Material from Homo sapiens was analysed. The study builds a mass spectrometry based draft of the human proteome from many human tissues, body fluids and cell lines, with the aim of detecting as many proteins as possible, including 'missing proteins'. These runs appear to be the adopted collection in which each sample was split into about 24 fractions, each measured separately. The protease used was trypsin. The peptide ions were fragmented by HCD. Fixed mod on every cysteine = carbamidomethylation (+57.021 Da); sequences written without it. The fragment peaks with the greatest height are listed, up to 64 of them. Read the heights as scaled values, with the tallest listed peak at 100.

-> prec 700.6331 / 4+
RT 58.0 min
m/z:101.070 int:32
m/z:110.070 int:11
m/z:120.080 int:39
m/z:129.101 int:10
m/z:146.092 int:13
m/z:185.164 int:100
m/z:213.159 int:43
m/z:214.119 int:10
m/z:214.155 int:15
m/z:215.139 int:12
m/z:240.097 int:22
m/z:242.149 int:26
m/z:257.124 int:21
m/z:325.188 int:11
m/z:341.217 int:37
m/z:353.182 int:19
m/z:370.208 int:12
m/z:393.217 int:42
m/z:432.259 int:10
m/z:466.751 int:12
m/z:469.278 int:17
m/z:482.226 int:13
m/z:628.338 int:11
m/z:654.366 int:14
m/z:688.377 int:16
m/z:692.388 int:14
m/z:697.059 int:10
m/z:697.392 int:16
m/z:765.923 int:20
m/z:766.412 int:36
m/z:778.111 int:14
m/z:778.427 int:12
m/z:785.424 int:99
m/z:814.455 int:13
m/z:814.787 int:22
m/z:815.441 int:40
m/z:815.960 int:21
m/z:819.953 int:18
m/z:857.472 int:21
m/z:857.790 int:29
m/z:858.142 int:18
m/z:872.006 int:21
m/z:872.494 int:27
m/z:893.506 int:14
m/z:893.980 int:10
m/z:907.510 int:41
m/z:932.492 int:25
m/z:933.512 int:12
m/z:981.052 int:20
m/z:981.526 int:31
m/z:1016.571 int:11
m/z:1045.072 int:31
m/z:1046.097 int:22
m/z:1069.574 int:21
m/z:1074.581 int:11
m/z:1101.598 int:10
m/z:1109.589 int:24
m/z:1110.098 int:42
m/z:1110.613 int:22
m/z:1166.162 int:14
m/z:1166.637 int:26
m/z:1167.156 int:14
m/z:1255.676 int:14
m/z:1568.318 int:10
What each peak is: 432.259 y4 | 688.377 y7 +GQA | 785.424 y8 +P | 393.217 y8²⁺ | 932.492 y9 +F | 466.751 y9²⁺ | 1069.574 y10 +H | 1255.676 y12 +SV | 628.338 y12²⁺ | 692.388 y13²⁺ +K | 765.923 y14²⁺ +F | 815.441 y15²⁺ +V | 872.006 y16²⁺ +L | 907.510 y17²⁺ +A | 981.052 y18²⁺ +F | 654.366 y18³⁺ | 1016.571 y19²⁺ +A | 1045.072 y20²⁺ +G | 697.059 y20³⁺ | 1109.589 y21²⁺ +E | 213.159 b2 +VI | 341.217 b3 +Q | 469.278 b4 +Q | 766.412 b21³⁺ | 857.472 b16-NH3²⁺ | 185.164 a2 | 214.155 internal IQ-CO | 242.149 internal IQ | 257.124 internal QQ | 370.208 internal IQQ | 101.070 imm(Q) | 110.070 imm(H) | 120.080 imm(F) | 697.392 y20³⁺ M+1 | 1110.098 y21²⁺ M+1
Top hit: VIQQLEGAFALVFKSVHFPGQAVGTR
How sure: very high
Other contenders: -
PTMs: none | Molecular formula: C130H203N35O34 | Monoisotopic mass: 2798.5232 Da | Explained intensity: 67% | Cleavages seen: 19 of 25 | Taxon: Homo sapiens | Measured neutral mass: 2798.503 Da | Residues whose order the peaks leave open: V1-I2, S15-V16, G20-Q21, V23-R26